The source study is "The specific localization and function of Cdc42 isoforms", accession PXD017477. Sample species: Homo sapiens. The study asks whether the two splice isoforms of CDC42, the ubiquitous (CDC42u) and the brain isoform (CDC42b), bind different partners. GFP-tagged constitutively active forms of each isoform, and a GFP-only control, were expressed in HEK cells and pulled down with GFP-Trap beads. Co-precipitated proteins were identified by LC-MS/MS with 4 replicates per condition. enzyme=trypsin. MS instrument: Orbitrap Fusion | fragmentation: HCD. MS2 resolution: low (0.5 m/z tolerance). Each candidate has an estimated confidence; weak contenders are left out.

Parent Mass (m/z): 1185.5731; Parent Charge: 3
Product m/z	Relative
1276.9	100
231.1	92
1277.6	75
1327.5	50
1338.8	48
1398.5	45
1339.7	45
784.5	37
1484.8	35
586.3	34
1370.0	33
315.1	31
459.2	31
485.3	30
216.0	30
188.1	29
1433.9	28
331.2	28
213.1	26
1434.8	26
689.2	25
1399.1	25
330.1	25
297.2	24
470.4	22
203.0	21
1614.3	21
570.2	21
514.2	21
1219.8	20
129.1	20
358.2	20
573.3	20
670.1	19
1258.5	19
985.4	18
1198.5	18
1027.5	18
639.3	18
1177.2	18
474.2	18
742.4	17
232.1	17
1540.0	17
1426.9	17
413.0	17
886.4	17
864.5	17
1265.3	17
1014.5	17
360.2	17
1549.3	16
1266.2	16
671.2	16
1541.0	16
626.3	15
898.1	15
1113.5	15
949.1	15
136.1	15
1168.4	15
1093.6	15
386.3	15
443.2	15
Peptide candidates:
1. TEVEETAGSVPAEELVEMDAEPQEAEPAKELVK | 0.90
Mods: none
Chemical formula: C151H244N36O60S
Mass error: +3.0 ppm
Matched intensity: 42%
Bond coverage: 11 of 32
From protein: A-kinase anchor protein 12 (AKAP12, Q02952)
Organism: Homo sapiens
Neutral mass: 3553.697 Da
Residues the ladder does not order: T1-E2, E5-T6, S9-V10, P11-A12, E13-E21, P22-Q23, E24-E26, P27-K33
Ion assignments:
m/z 1276.9: y23²⁺
m/z 231.1: b2
m/z 1338.8: y12
m/z 1398.5: y26²⁺
m/z 1339.7: y12 iso1
m/z 784.5: y7
m/z 586.3: b12²⁺
m/z 1370.0: y25²⁺
m/z 459.2: b4
m/z 1433.9: y27²⁺
m/z 213.1: b2-H2O
m/z 689.2: b6
m/z 330.1: b3
m/z 203.0: a2
m/z 570.2: b5-H2O
m/z 129.1: y1-H2O
m/z 670.1: y12²⁺
m/z 985.4: b10-H2O
m/z 742.4: b7-H2O
m/z 1113.5: y10